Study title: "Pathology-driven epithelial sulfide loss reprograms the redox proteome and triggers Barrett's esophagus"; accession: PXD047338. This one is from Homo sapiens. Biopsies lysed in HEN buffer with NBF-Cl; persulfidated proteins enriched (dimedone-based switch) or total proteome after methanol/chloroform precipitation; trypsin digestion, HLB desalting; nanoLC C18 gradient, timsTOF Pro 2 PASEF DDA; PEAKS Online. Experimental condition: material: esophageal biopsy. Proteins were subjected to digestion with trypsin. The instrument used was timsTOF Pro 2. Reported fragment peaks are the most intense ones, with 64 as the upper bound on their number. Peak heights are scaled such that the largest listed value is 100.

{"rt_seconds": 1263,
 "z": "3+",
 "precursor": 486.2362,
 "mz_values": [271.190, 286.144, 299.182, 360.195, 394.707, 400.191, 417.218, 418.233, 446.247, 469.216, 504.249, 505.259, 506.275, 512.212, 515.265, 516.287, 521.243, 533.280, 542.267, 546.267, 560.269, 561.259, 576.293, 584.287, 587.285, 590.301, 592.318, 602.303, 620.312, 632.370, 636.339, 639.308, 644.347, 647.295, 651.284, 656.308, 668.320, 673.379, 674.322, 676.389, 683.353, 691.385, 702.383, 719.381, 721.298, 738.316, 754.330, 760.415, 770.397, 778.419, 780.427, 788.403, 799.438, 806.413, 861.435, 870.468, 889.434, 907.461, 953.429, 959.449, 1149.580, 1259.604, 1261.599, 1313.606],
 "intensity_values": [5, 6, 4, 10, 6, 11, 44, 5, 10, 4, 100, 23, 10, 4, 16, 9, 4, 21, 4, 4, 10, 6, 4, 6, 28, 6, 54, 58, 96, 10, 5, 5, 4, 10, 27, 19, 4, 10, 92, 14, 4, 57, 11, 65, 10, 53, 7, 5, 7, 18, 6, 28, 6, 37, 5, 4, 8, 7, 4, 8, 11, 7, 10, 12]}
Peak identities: 360.195 y4, 417.218 y5, 504.249 y6, 651.284 y7, 738.316 y8, 299.182 b3, 446.247 b4, 533.280 b5, 620.312 b6, 719.381 b7, 806.413 b8, 400.191 y5-NH3, 587.285 y7-CH4SO, 674.322 y8-CH4SO, 515.265 b5-H2O, 602.303 b6-H2O, 788.403 b8-H2O, 394.707 b8-H2O^2, 592.318 a6, 691.385 a7, 778.419 a8
Likeliest peptide: R(me)GAFSSVSM(ox)SGGAGR
Probability: 85%
Other contenders: nothing close
Modified residues: methylation on R1 and oxidation on M9; Formula: C58H97N21O21S; Monoisotopic mass: 1455.6889 Da; Mass error: -1.4 ppm; Explained intensity: 72%; Bonds covered: 9 of 14; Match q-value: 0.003; Order not shown by the fragments: R1-A3, G12-R15